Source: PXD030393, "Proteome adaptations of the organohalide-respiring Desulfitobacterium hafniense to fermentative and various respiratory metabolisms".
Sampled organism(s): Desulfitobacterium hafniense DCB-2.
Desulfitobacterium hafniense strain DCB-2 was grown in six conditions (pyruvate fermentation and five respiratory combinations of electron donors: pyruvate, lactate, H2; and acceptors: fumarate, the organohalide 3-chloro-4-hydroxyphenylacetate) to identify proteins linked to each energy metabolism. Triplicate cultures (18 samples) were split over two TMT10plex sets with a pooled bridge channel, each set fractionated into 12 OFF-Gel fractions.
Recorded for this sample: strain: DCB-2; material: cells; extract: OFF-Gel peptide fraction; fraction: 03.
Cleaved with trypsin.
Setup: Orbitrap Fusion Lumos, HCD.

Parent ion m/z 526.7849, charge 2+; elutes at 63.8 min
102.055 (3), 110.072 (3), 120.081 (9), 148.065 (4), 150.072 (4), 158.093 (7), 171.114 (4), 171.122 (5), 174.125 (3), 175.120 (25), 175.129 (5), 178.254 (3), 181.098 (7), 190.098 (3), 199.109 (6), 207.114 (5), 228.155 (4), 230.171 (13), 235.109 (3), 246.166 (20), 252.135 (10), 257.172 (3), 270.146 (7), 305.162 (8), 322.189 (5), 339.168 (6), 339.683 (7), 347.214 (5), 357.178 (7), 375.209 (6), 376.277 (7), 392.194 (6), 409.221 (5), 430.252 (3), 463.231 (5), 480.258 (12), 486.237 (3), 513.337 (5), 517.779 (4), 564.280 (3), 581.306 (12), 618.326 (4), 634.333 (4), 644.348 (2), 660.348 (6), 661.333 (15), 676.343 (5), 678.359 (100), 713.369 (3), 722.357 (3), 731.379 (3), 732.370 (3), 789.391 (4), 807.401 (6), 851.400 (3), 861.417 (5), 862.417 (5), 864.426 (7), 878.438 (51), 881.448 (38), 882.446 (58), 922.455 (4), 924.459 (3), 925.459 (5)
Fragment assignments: no assignments
Suggested sequence: no reliable match